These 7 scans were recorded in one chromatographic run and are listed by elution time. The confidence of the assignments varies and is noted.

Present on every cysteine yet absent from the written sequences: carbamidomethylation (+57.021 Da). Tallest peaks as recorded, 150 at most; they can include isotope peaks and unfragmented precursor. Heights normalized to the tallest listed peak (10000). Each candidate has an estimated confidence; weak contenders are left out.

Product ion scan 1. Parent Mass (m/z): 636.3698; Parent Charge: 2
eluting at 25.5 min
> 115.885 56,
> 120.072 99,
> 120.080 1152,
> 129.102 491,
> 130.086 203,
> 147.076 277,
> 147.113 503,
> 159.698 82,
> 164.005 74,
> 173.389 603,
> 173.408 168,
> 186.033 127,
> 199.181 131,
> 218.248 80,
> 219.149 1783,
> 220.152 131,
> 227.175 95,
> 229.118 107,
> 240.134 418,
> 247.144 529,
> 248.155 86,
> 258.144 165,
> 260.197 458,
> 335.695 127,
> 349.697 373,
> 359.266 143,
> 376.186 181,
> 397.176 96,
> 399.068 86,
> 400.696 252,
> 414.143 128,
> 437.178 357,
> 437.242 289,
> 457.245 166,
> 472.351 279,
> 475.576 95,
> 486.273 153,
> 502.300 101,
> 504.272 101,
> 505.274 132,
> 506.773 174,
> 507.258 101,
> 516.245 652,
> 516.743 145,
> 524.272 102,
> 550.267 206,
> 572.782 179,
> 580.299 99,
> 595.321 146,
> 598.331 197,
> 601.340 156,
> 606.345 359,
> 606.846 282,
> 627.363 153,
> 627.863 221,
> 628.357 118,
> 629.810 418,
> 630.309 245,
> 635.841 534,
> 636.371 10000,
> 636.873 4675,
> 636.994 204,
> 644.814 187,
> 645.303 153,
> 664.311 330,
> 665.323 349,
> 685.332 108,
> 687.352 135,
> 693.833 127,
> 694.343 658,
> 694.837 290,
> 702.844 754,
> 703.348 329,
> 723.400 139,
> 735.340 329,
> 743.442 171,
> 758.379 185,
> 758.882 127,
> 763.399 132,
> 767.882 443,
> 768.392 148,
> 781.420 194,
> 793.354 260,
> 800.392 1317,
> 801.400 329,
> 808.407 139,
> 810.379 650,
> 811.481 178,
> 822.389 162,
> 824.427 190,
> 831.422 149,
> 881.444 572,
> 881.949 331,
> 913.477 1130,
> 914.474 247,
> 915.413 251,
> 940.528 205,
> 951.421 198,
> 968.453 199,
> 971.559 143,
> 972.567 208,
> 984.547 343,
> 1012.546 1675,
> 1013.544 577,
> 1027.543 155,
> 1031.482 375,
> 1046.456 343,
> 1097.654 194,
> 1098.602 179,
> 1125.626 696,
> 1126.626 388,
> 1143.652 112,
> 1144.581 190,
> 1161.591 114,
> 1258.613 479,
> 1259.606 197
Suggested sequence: RTVEGAADLVIK (confidence 0.90)
Modified residues: none
Monoisotopic mass: 1270.7245 Da
Precursor error: +0.4 ppm
Bond coverage: 5 of 11
Protein match: Uncharacterized protein (FEAC_02510, A0A0D8FY44)
Fragment matches: 129.102 y1-H2O; 130.086 y1-NH3; 147.113 y1; 260.197 y2; 359.266 y3; 400.696 b8++; 457.245 b9++; 472.351 y4; 486.273 b4; 506.773 b10++; 627.363 p-H2O++; 627.863 p-NH3++; 636.371 p++; 636.873 p++ isotope; 800.392 b8; 801.400 b8 isotope; 913.477 b9; 914.474 b9 isotope; 984.547 a10; 1012.546 b10; 1013.544 b10 isotope; 1098.602 y11-NH3; 1125.626 b11; 1126.626 b11 isotope

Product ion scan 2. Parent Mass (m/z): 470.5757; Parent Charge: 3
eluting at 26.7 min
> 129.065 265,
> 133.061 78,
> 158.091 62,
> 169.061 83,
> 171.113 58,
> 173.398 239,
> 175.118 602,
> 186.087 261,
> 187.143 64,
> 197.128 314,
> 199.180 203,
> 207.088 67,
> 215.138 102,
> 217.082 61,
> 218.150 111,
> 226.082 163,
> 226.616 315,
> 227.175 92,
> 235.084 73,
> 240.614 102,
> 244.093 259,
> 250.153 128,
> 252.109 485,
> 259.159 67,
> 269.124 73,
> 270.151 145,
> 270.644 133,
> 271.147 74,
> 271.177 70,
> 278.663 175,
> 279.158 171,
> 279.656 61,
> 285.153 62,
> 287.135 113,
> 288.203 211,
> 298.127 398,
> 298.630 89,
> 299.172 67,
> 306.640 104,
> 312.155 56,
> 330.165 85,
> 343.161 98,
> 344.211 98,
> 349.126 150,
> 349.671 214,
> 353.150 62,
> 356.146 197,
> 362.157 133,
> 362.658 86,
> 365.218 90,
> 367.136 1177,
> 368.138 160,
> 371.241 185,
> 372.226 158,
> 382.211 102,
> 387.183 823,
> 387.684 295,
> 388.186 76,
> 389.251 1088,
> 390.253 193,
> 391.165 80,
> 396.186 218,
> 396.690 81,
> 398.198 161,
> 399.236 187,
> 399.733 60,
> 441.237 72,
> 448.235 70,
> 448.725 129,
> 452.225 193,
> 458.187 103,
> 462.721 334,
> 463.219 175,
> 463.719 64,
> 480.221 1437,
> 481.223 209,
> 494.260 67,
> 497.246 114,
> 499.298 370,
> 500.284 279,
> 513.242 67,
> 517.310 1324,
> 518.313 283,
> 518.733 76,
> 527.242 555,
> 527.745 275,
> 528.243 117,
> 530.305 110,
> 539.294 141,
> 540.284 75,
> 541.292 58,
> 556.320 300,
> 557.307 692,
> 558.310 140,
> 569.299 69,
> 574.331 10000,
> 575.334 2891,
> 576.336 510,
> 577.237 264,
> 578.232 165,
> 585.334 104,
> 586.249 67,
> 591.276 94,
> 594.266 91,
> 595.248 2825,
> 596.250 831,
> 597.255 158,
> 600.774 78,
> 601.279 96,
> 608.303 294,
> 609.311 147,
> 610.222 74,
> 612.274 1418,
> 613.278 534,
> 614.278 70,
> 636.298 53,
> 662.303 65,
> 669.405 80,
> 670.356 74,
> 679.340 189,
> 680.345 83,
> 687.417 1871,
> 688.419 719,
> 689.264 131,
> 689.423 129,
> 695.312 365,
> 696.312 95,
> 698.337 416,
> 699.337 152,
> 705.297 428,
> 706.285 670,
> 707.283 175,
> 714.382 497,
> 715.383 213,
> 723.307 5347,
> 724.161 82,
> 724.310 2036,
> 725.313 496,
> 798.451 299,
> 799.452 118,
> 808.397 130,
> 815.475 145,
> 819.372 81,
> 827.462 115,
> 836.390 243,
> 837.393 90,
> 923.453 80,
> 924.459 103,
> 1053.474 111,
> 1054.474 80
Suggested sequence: HNDLDQIGQTLR (confidence 0.99)
Modified residues: none
Monoisotopic mass: 1408.7059 Da
Precursor error: -0.4 ppm
Bond coverage: 10 of 11
Protein match: Alanine--tRNA ligase (alaS, A0A0D8FXD1)
Fragment matches: 158.091 y1-NH3; 171.113 int(IG); 175.118 y1; 186.087 int(GQ); 187.143 int(TL-CO); 197.128 int(TL-H2O); 215.138 int(TL); 235.084 b2-NH3; 240.614 b4++; 244.093 int(DQ); 250.153 y4-H2O++; 252.109 b2; 259.159 y4++; 269.124 int(GQT-H2O); 271.177 y2-NH3; 278.663 y5-H2O++; 279.158 y5-NH3++; 287.135 int(GQT); 288.203 y2; 298.127 b5++; 298.630 b5++ isotope; 299.172 int(QIG); 343.161 int(NDL); 344.211 y6++; 349.126 b3-H2O; 353.150 b6-H2O++; 362.157 b6++; 362.658 b6++ isotope; 367.136 b3; 368.138 b3 isotope; 371.241 y3-H2O; 372.226 y3-NH3; 389.251 y3; 390.253 y3 isotope; 399.236 y7-H2O++; 452.225 a4; 458.187 int(NDLD); 480.221 b4; 481.223 b4 isotope; 499.298 y4-H2O; 500.284 y4-NH3; 517.310 y4; 518.313 y4 isotope; 556.320 y5-H2O; 557.307 y5-NH3; 558.310 y5-NH3 isotope; 574.331 y5; 575.334 y5 isotope; 576.336 y5 2nd isotope; 577.237 b5-H2O; 595.248 b5; 596.250 b5 isotope; 597.255 b5 2nd isotope; 669.405 y6-H2O; 687.417 y6; 688.419 y6 isotope; 689.423 y6 2nd isotope; 695.312 a6; 696.312 a6 isotope; 705.297 b6-H2O; 706.285 b6-NH3; 707.283 b6-NH3 isotope; 723.307 b6; 724.310 b6 isotope; 725.313 b6 2nd isotope; 798.451 y7-NH3; 799.452 y7-NH3 isotope; 808.397 a7; 815.475 y7; 819.372 b7-NH3; 836.390 b7; 837.393 b7 isotope

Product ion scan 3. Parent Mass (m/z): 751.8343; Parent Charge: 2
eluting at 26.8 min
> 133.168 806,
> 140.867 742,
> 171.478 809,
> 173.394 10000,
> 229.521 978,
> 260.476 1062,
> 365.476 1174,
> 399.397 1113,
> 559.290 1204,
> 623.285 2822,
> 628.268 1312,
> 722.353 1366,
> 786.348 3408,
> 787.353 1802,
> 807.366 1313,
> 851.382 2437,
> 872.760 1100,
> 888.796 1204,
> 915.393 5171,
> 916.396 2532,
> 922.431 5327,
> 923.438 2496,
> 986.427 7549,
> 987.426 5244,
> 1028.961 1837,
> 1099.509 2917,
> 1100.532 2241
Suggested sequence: VGSCLAEYAM(+15.99)TER (confidence 0.90)
Modified residues: oxidation on M10
Monoisotopic mass: 1501.6541 Da
Precursor error: -0.0 ppm
Bond coverage: 5 of 12
Protein match: Putative glycerophosphoryl diester phosphodiesterase 1 (glpQ1, A0A0D8FX08)
Fragment matches: 559.290 y5-CH4SO; 623.285 y5; 722.353 y6-CH4SO; 786.348 y6; 787.353 y6 isotope; 915.393 y7; 916.396 y7 isotope; 922.431 y8-CH4SO; 923.438 y8-CH4SO isotope; 986.427 y8; 987.426 y8 isotope; 1099.509 y9

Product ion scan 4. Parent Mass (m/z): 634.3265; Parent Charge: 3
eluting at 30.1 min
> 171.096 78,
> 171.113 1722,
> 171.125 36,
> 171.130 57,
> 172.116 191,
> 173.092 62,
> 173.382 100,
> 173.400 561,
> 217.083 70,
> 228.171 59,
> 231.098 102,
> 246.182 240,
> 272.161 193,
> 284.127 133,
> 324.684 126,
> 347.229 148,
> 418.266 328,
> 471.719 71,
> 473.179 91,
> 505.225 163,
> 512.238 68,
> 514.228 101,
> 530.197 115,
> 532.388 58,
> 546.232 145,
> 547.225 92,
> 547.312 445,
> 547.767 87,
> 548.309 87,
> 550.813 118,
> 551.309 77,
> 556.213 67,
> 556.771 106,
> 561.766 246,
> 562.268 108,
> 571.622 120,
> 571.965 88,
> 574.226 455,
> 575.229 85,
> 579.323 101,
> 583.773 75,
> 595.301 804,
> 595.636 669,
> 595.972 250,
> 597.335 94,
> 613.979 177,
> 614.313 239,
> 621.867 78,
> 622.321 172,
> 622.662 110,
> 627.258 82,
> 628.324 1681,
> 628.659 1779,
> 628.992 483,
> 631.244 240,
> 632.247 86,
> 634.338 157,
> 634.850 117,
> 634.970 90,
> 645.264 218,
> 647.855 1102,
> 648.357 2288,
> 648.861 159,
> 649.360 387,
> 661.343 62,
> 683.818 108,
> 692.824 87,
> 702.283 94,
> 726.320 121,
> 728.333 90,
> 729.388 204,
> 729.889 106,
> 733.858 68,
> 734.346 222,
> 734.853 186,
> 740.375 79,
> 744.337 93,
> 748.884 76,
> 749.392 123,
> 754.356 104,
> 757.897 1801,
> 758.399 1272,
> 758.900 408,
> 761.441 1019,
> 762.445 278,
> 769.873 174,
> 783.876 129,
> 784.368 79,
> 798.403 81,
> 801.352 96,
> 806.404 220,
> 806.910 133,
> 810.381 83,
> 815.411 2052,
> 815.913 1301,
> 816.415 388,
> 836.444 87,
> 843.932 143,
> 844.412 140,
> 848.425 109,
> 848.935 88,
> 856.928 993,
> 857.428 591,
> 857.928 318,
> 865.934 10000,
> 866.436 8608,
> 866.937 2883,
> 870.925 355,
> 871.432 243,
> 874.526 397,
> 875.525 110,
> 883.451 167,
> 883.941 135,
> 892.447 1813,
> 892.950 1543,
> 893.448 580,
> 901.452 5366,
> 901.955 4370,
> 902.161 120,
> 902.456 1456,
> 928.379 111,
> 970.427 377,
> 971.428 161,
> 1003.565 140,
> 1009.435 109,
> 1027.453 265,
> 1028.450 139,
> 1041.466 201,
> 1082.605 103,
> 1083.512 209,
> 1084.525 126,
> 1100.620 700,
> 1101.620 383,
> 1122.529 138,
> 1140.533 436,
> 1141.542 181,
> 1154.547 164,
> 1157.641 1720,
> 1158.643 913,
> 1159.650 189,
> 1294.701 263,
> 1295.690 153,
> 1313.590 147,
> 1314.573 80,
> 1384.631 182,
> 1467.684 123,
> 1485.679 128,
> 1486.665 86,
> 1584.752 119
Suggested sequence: VATDGYHGPELLTEATVK (confidence 0.99)
Modified residues: none
Monoisotopic mass: 1899.9578 Da
Precursor error: -0.1 ppm
Bond coverage: 16 of 17
Protein match: Citramalate synthase (leuA2, A0A0D8FW24)
Fragment matches: 171.113 b2; 172.116 b2 isotope; 173.092 int(AT); 217.083 int(TD); 228.171 y2-H2O; 231.098 int(TE); 246.182 y2; 272.161 b3; 284.127 int(GPE); 324.684 y6++; 347.229 y3; 418.266 y4; 473.179 int(DGYH); 505.225 b10-H2O++; 514.228 b10++; 547.312 y5; 550.813 y10++; 561.766 b11-H2O++; 562.268 b11-H2O++ isotope; 579.323 y11++; 628.324 p-H2O+++; 628.659 p-H2O+++ isotope; 628.992 p-H2O+++ 2nd isotope; 647.855 y12++; 648.357 y6; 649.360 y6 isotope; 726.320 b7-H2O; 729.388 y13++; 729.889 y13++ isotope; 744.337 b7; 757.897 y14++; 758.399 y14++ isotope; 758.900 y14++ 2nd isotope; 761.441 y7; 762.445 y7 isotope; 801.352 b8; 806.404 y15-H2O++; 806.910 y15-H2O++ isotope; 815.411 y15++; 815.913 y15++ isotope; 816.415 y15++ 2nd isotope; 856.928 y16-H2O++; 857.428 y16-H2O++ isotope; 857.928 y16-H2O++ 2nd isotope; 865.934 y16++; 866.436 y16++ isotope; 866.937 y16++ 2nd isotope; 874.526 y8; 875.525 y8 isotope; 892.447 y17-H2O++; 892.950 y17-H2O++ isotope; 893.448 y17-H2O++ 2nd isotope; 901.452 y17++; 901.955 y17++ isotope; 902.456 y17++ 2nd isotope; 1003.565 y9; 1009.435 b10-H2O; 1027.453 b10; 1028.450 b10 isotope; 1082.605 y10-H2O; 1100.620 y10; 1101.620 y10 isotope; 1122.529 b11-H2O; 1140.533 b11; 1141.542 b11 isotope; 1157.641 y11; 1158.643 y11 isotope; 1159.650 y11 2nd isotope; 1294.701 y12

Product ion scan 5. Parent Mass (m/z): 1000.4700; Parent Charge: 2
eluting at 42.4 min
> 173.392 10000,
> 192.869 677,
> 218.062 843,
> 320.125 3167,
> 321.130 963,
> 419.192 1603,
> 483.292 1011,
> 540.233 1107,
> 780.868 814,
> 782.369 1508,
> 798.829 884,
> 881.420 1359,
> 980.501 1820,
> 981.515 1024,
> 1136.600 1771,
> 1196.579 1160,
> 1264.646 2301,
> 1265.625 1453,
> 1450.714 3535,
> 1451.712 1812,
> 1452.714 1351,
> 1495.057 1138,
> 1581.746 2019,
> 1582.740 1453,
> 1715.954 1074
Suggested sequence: DGFVMGEGAGVVVLEDYDK (confidence 0.99)
Modified residues: none
Monoisotopic mass: 1998.9245 Da
Precursor error: +0.5 ppm
Bond coverage: 9 of 18
Protein match: 3-oxoacyl-[acyl-carrier-protein] synthase 2 (fabF2, A0A0D8FRM2)
Fragment matches: 320.125 b3; 321.130 b3 isotope; 419.192 b4; 540.233 y4; 782.369 y6; 881.420 y7; 980.501 y8; 1136.600 y10; 1264.646 y12; 1450.714 y14; 1451.712 y14 isotope; 1452.714 y14 2nd isotope; 1581.746 y15; 1582.740 y15 isotope

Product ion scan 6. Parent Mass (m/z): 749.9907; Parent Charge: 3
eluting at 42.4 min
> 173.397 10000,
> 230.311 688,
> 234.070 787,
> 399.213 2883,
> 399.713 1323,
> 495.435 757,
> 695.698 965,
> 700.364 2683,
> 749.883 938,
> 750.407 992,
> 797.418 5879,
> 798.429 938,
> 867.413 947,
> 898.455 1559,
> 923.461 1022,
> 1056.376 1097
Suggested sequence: EFDQM(+15.99)EMEFFTPPELADR (confidence 0.30); EFDQMEM(+15.99)EFFTPPELADR (confidence 0.25); other (confidence 0.45)
Fragment matches (top candidate): 399.213 y7++; 399.713 y7++ isotope; 700.364 y6; 797.418 y7; 1056.376 b8

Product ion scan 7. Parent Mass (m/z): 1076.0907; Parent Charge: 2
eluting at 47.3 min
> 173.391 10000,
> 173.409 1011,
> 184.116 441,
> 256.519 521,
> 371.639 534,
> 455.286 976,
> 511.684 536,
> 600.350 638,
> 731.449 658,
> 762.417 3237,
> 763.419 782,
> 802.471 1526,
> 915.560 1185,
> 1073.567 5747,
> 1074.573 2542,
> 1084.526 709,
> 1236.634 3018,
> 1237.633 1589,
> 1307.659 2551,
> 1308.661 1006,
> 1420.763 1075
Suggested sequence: LIEVLYLAYPVDPGAAFTAK (confidence 0.90)
Modified residues: none
Monoisotopic mass: 2150.1663 Da
Precursor error: +0.2 ppm
Bond coverage: 6 of 19
Protein match: Helix-turn-helix domain protein (FEAC_27780, A0A0D8FQS2)
Fragment matches: 455.286 b4; 731.449 b6; 762.417 y8; 763.419 y8 isotope; 915.560 b8; 1073.567 y11; 1074.573 y11 isotope; 1236.634 y12; 1237.633 y12 isotope; 1307.659 y13; 1308.661 y13 isotope; 1420.763 y14

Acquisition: Taxonomy: Ferrimicrobium acidiphilum DSM 19497. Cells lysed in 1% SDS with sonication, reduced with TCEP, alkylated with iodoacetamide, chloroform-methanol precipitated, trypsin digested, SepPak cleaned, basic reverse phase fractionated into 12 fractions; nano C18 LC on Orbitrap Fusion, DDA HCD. Recorded for this sample: run type: fraction series; strain: DSM 19497; material: cells; fraction: basic reverse phase fraction 07. Protease for the digest: trypsin. Mass spectrometer Orbitrap Fusion, fragmentation HCD.